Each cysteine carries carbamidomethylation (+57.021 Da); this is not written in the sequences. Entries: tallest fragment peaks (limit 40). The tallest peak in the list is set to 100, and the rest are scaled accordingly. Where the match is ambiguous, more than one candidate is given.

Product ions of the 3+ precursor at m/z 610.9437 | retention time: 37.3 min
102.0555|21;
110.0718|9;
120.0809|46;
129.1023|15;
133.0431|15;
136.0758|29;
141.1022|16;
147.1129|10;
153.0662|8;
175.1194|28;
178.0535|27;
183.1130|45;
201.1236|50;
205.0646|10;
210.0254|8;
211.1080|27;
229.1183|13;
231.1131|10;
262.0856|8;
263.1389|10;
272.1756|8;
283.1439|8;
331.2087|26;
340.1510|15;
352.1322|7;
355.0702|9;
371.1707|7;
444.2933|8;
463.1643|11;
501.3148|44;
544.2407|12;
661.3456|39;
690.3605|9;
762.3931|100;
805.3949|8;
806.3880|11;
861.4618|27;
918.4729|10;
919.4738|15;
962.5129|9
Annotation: y_1 = 175.1194 | y_3 = 331.2087 | y_4 = 444.2933 | y_5 = 501.3148 | y_6 = 661.3456 | y_7 = 762.3931 | y_8 = 861.4618 | y_9 = 962.5129 | b_2 = 229.1183 | b_2-H2O = 211.1080 | b_3-H2O = 340.1510 | b_5-H2O = 544.2407 | a_1 = 102.0555 | a_2 = 201.1236 | internal GM[+15.9949] = 205.0646 | internal CT = 262.0856 | internal FGM[+15.9949] = 352.1322 | imm(F) = 120.0809 | imm(C(cam)) = 133.0431
Plausible peptides: {"EVEFGM[+15.9949]CTVTCGIGVR": "firm"}
PTMs: oxidation on M6; Formula: C75H123N21O26S3; Mass error: -1.0 ppm; Share of listed intensity explained: 64%; Cleavages seen: 9 of 15; Source protein: Sperm acrosome membrane-associated protein 1 (SPACA1, Q9HBV2); Location: 78-93; Protein's organism: Homo sapiens; Observed mass: 1829.809 Da; Order not shown by the fragments: E1-V2, E3-C7, G14-V15

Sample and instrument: Origin (species): Homo sapiens. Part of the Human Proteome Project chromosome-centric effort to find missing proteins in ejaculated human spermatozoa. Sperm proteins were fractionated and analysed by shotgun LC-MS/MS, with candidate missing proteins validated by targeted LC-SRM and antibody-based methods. Recorded for this sample: material: ejaculated spermatozoa. The protease here was trypsin. The data were collected using HCD fragmentation.